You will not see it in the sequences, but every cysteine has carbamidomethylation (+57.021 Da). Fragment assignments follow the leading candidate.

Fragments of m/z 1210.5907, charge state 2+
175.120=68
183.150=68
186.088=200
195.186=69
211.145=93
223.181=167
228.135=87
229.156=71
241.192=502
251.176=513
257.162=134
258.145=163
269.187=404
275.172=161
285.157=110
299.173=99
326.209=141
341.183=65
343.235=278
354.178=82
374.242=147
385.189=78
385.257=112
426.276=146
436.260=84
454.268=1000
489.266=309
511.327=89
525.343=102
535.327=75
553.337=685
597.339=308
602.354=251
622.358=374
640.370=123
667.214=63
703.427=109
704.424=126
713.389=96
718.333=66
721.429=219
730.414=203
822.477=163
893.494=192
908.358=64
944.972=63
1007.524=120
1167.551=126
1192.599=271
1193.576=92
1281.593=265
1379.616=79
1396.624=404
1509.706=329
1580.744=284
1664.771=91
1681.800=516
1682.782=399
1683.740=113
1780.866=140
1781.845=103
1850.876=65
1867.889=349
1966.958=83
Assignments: 175.120 = y1 | 385.257 = y3 | 597.339 = y5 | 944.972 = y16++ | 385.189 = b4-H2O
Call: (+26)-AGFTEPFGFYHVDITDPDLPR
Confidence: 0.25
Runners-up: NANGGCVQNGARDSLGIPRNGHR, 0.20; something unlisted, 0.55
More than one peptide fits the precursor and some of the fragments.

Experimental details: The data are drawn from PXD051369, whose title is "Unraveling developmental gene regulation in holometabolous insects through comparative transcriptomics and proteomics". Organism of origin: Bombyx mori. Conditions of this sample: material: whole animal; time: pupa, day 3 post-pupation; stage: pupa. Proteolysis: trypsin. Fragmentation was carried out by HCD, with Orbitrap Exploris 480 as the instrument.